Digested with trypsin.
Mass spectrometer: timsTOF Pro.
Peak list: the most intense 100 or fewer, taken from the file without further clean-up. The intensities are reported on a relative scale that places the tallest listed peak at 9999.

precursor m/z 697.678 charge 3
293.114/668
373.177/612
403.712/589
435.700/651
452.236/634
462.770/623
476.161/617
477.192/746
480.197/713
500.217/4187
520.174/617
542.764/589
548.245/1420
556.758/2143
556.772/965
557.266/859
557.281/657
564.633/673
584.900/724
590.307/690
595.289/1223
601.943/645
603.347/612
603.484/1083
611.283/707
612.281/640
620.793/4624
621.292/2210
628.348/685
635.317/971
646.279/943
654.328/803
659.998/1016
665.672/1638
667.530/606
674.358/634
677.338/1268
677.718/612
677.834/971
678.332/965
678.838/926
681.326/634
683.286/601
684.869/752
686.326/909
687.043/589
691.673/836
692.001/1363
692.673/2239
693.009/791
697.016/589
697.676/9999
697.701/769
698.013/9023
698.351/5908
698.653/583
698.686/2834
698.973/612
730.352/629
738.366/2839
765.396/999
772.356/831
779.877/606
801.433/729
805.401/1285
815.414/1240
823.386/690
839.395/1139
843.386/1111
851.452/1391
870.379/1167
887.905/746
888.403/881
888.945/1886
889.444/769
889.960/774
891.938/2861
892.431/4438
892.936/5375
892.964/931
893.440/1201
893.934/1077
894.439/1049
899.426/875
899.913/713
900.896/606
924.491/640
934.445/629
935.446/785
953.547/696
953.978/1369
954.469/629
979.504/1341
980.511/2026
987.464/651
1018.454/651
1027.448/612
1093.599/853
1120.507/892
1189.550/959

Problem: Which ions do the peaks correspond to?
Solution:
738.366	y6
851.452	y7
979.504	y8
815.414	y13^2
888.945	y14^2
870.379	b7
435.700	b7^2
500.217	b8^2
556.758	b9^2
620.793	b10^2
677.338	b11^2
823.386	b13^2
887.905	b14^2
548.245	b9-17^2
691.673	p-18^3
692.001	p-17^3
697.676	p^3
621.292	b10^2+i
677.834	b11^2+i
678.332	b11^2+2i
678.838	b11^2+3i
698.013	p^3+i
698.351	p^3+2i
698.686	p^3+3i
888.403	b14^2+i
889.444	y14^2+i

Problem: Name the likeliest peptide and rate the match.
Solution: NAEFDRHEIQIYEEVAK, very strong, 99%

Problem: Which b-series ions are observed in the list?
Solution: b7, b8, b9, b10, b11, b13 and b14.

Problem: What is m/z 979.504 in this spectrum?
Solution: m/z 979.504 = y8; the last 8 residues (QIYEEVAK), charge 1+.

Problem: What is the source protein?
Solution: Protein PALS2 (PALS2, Q9NZW5), residues 316 to 332.